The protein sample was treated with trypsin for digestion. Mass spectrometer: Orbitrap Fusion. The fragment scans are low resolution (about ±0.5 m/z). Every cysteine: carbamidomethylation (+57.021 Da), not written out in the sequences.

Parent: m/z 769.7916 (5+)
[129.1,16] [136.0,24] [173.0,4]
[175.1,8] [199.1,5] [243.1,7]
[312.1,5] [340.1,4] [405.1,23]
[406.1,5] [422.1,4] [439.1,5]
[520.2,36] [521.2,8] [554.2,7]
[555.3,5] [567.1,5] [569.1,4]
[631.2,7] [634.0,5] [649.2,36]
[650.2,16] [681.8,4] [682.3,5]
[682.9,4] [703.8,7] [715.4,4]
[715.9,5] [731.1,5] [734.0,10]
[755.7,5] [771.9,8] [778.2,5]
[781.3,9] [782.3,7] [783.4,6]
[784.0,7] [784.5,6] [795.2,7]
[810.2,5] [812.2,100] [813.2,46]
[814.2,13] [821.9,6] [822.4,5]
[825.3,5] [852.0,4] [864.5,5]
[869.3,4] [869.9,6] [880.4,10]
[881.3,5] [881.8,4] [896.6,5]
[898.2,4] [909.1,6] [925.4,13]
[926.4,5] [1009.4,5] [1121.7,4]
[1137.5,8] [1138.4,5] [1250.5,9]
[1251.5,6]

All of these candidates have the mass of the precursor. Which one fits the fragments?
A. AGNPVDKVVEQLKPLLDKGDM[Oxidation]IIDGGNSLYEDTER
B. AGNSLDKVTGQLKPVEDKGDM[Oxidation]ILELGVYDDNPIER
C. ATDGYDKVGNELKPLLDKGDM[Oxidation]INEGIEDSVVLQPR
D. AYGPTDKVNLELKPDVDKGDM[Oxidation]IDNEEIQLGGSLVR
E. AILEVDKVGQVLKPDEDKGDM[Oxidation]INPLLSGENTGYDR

The answer is AGNPVDKVVEQLKPLLDKGDM[Oxidation]IIDGGNSLYEDTER, option A. Counting the matched b and y ions gives 24 for A, 10 for B, 3 for C, 5 for D and 3 for E.

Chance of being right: 99%
Assigned peaks: b2 129.1, imm. Y 136.0, y1 175.1, b3 243.1, a4 312.1, b4 340.1, y3 405.1, y3 13C 406.1, b5-NH3 422.1, b5 439.1, y4 520.2, y4 13C 521.2, b6 554.2, y5-H2O 631.2, y5 649.2, y5 13C 650.2, b7 682.3, b8 781.3, y6 812.2, y6 13C 813.2, b9 880.4, b9 13C 881.3, b17++ 909.1, y7 925.4, y7 13C 926.4, b10 1009.4, b11 1137.5, b11 13C 1138.4, b12 1250.5, b12 13C 1251.5